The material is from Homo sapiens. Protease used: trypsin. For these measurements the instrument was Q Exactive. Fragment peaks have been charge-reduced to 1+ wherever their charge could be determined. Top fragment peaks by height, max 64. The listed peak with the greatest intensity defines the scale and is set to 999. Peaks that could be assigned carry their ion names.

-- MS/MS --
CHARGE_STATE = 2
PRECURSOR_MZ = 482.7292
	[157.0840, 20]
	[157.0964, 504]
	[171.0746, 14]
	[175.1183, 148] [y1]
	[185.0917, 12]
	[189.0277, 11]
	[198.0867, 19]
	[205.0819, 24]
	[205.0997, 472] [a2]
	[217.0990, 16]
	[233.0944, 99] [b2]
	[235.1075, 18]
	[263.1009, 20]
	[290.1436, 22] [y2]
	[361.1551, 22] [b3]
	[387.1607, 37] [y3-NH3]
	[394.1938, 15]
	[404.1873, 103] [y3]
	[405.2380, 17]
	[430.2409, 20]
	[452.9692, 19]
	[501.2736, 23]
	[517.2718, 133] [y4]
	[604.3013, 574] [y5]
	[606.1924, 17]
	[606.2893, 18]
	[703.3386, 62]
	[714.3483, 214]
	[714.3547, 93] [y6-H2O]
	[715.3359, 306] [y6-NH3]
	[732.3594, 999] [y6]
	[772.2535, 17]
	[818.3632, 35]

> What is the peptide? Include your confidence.
TMQSLNDR 0.99

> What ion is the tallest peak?
m/z 732.3594 is labelled y6, which refers to the last 6 residues (QSLNDR), charge 1+.

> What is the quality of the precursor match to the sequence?
theoretical_mz=482.7295; error=-0.6 ppm.

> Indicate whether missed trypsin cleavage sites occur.
Zero missed sites.